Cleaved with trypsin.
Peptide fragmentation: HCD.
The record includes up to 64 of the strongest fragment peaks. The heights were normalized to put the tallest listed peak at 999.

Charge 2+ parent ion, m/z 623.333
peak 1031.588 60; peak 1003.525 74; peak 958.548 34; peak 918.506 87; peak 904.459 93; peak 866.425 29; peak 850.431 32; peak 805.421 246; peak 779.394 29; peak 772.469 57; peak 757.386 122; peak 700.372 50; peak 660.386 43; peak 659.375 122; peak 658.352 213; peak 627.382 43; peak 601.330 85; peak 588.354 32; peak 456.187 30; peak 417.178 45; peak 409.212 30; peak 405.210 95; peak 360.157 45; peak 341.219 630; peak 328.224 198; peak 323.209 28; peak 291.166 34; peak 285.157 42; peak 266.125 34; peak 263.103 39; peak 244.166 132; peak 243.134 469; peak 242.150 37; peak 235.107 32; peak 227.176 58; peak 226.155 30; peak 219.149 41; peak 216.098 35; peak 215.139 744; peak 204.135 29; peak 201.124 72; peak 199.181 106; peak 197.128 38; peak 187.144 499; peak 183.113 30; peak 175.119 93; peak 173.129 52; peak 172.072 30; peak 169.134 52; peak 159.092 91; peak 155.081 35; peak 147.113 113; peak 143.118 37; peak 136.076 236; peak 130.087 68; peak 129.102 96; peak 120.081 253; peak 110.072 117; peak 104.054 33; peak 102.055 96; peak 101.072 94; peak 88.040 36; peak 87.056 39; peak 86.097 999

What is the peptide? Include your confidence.
IEVFGPFDPPK - 0.99

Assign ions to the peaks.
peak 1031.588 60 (?); peak 1003.525 74 (y9); peak 958.548 34 (?); peak 918.506 87 (?); peak 904.459 93 (y8); peak 866.425 29 (?); peak 850.431 32 (?); peak 805.421 246 (?); peak 779.394 29 (?); peak 772.469 57 (?); peak 757.386 122 (y7); peak 700.372 50 (y6); peak 660.386 43 (?); peak 659.375 122 (?); peak 658.352 213 (?); peak 627.382 43 (?); peak 601.330 85 (?); peak 588.354 32 (?); peak 456.187 30 (?); peak 417.178 45 (GPFD internal); peak 409.212 30 (?); peak 405.210 95 (?); peak 360.157 45 (PFD internal); peak 341.219 630 (y3); peak 328.224 198 (?); peak 323.209 28 (y3-H2O); peak 291.166 34 (?); peak 285.157 42 (?); peak 266.125 34 (?); peak 263.103 39 (FD internal); peak 244.166 132 (y2); peak 243.134 469 (b2); peak 242.150 37 (?); peak 235.107 32 (FD-CO internal); peak 227.176 58 (?); peak 226.155 30 (y2-H2O); peak 219.149 41 (?); peak 216.098 35 (?); peak 215.139 744 (a2); peak 204.135 29 (?); peak 201.124 72 (?); peak 199.181 106 (?); peak 197.128 38 (?); peak 187.144 499 (?); peak 183.113 30 (?); peak 175.119 93 (?); peak 173.129 52 (?); peak 172.072 30 (?); peak 169.134 52 (?); peak 159.092 91 (?); peak 155.081 35 (GP internal); peak 147.113 113 (y1); peak 143.118 37 (?); peak 136.076 236 (?); peak 130.087 68 (y1-NH3); peak 129.102 96 (y1-H2O); peak 120.081 253 (imm. F); peak 110.072 117 (?); peak 104.054 33 (?); peak 102.055 96 (imm. E); peak 101.072 94 (?); peak 88.040 36 (imm. D); peak 87.056 39 (?); peak 86.097 999 (imm. L/I)
Probably co-isolated: TLLLFGPVNSGK/2 at m/z 623.37, with y2 204.135, y3 291.166, b3 328.224, y4 405.210, y6 601.330, y7 658.352, y8 805.421, y9 918.506, y10 1031.588